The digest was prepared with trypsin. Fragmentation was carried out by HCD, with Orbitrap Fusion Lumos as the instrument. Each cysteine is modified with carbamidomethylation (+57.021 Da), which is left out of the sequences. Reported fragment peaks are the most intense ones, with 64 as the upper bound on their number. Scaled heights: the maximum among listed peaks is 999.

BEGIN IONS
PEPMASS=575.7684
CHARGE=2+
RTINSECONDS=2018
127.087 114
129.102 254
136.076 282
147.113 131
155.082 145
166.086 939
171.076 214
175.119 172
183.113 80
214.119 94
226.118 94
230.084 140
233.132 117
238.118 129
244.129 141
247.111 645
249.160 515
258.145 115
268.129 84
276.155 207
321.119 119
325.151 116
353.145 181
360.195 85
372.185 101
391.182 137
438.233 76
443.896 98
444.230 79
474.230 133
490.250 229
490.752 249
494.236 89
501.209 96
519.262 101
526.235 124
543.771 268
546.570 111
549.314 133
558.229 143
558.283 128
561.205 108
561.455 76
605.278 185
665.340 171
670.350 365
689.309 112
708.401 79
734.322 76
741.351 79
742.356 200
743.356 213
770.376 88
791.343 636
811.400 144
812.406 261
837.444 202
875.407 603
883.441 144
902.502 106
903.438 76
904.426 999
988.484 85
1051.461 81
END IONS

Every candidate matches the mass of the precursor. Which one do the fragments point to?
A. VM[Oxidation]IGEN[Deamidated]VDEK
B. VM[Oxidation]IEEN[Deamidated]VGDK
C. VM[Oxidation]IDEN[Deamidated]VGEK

VM[Oxidation]IGEN[Deamidated]VDEK (A). Matched b and y ions per candidate: 12 for A, 7 for B and 8 for C.

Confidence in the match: 99%
Fragment matches: 129.10: y1-H2O; 147.11: y1; 183.11: b2-CH4SO; 247.11: b2; 258.15: y2-H2O; 276.16: y2; 360.20: b3; 391.18: y3; 490.25: y4; 494.24: y9-CH4SO++; 526.24: y9++; 543.77: precursor-CH4SO++; 605.28: y5; 734.32: y6; 791.34: y7; 904.43: y8; 1051.46: y9